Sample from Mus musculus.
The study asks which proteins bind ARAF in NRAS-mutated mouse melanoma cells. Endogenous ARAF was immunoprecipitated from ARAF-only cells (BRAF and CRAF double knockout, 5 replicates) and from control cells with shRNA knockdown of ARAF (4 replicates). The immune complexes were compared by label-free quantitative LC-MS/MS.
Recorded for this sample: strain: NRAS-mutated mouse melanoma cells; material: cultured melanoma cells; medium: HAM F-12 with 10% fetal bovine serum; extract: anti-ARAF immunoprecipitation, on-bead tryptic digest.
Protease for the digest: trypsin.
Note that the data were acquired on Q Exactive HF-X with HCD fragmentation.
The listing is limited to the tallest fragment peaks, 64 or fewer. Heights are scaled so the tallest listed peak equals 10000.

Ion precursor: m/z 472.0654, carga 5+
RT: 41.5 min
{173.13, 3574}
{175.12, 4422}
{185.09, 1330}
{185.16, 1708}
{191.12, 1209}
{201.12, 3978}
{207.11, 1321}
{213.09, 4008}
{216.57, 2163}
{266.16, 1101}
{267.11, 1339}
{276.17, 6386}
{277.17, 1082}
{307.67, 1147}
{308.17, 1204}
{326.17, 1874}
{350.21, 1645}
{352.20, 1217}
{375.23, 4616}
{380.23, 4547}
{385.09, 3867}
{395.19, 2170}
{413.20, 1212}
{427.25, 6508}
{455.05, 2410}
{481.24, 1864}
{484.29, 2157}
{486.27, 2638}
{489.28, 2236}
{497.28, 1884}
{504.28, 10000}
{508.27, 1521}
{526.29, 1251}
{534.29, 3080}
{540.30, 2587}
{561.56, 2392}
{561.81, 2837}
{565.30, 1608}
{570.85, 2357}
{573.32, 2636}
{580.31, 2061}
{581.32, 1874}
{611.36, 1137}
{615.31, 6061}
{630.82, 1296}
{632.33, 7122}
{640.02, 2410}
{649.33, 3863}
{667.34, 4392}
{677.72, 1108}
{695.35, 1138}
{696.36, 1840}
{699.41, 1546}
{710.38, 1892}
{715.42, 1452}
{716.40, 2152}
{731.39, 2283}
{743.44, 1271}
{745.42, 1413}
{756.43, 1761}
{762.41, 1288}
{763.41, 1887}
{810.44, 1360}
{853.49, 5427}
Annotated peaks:
| m/z | ion |
|---|---|
| 175.12 | y1 |
| 489.28 | y4 |
| 699.41 | y6 |
| 350.21 | y6++ |
| 756.43 | y7 |
| 853.49 | y8 |
| 427.25 | y8++ |
| 745.42 | y13++ |
| 497.28 | y13+++ |
| 540.30 | y14+++ |
| 573.32 | y15+++ |
| 640.02 | y17+++ |
| 677.72 | y18+++ |
| 326.17 | b3 |
| 526.29 | b5 |
| 534.29 | b14+++ |
| 508.27 | b5-H2O |
| 380.23 | int(KPGP) |
| 413.20 | int(PDLS) |
Match: LPDLSLVENKEHKPGPIGKER
Chance of being right: 0.99
Elemental formula: C104H174N30O32; Bond coverage: 11 of 20; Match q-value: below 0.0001; Protein: Protein PRRC2C (Prrc2c, Q3TLH4); Organism: Mus musculus; Neutral mass: 2355.291 Da; Residues whose order the peaks leave open: L1-D3, N9-K13, P16-I17, G18-E20
Another precursor seems to contribute: TLHEVSLQESIR/3 at m/z 471.26, with b3 352.20, y3 375.23, b4 481.24, y4 504.28, b5 580.31, y5 632.33, b6 667.34